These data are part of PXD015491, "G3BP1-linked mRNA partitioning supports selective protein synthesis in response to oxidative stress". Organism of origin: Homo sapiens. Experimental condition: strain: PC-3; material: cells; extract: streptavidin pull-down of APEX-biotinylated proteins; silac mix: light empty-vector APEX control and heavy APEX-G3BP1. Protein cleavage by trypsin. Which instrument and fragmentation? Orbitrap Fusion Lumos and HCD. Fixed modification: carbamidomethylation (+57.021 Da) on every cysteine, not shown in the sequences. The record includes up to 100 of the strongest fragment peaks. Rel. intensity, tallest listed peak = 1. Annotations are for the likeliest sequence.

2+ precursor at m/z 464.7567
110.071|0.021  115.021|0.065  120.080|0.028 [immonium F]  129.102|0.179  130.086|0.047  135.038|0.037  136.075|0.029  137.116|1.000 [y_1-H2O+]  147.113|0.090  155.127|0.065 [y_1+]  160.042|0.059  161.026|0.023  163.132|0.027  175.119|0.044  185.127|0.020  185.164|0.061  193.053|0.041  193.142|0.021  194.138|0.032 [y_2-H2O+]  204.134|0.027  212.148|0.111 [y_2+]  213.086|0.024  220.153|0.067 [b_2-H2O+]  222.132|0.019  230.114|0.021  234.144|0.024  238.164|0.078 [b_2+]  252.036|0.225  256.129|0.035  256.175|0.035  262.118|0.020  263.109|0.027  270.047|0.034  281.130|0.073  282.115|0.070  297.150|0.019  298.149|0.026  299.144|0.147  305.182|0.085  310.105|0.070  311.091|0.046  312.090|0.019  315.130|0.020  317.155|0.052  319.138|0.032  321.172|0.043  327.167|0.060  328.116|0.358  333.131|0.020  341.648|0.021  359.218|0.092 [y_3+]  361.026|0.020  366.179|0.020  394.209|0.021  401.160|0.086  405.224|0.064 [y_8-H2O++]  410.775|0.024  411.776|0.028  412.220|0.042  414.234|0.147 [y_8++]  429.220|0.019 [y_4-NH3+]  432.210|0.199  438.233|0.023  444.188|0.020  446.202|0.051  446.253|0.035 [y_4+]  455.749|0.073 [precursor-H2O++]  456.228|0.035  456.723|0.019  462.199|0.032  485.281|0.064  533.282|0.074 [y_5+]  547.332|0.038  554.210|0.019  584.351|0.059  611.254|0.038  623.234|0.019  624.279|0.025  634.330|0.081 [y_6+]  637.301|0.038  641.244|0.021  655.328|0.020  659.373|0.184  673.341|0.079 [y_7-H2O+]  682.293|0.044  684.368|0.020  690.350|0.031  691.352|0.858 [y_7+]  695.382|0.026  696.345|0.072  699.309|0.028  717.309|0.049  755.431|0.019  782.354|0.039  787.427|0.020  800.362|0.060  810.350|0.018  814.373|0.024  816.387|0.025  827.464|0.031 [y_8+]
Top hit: TK[Label:13C(6)15N(2)]GTSSFGK[Label:13C(6)15N(2)] (confidence 99%)
Modifications: a heavy SILAC label on K2 and a heavy SILAC label on K9
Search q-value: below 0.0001
From protein: Large ribosomal subunit protein eL37 (RPL37, P61927)
Protein's organism: Homo sapiens
Order not shown by the fragments: none